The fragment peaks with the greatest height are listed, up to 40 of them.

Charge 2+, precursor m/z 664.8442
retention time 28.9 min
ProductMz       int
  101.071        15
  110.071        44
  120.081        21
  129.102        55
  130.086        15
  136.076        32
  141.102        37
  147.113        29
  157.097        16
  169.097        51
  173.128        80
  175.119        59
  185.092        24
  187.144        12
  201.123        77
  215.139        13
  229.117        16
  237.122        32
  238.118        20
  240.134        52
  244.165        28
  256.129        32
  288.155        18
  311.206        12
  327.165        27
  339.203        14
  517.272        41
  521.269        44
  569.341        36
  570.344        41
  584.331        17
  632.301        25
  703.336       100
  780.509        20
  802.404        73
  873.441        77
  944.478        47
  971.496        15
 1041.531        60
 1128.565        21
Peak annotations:
- 175.119: y1
- 517.272: y4
- 632.301: y5
- 703.336: y6
- 802.404: y7
- 873.441: y8
- 944.478: y9
- 1041.531: y10
- 521.269: y10^2+
- 1128.565: y11
- 201.123: b2
- 288.155: b3
- 173.128: a2
- 141.102: internal-PA-28
- 157.097: internal-SP-28
- 169.097: internal-PA
- 185.092: internal-SP
- 229.117: internal-VE
- 238.118: internal-SPA-18
- 240.134: internal-PAA
- 256.129: internal-SPA
- 327.165: internal-SPAA
- 339.203: internal-PAAV
Top hit: SLSPAAVADNVER (99%)
Chemical formula: C55H93N17O21
Monoisotopic mass: 1327.6732 Da
Error: +0.5 ppm
Backbone bonds with an ion: 9 of 12
Neutral mass: 1327.674 Da
Residues whose order the peaks leave open: S1-L2, N10-E12

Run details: The sample was taken from Homo sapiens. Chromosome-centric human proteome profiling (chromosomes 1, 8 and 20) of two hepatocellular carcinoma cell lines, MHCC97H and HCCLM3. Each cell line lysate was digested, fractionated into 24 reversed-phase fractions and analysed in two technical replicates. Experimental condition: run type: fraction series; strain: MHCC97H; material: cells; health: hepatocellular carcinoma; method: Q Exactive, data-dependent LC-MS/MS. Fragmented by HCD.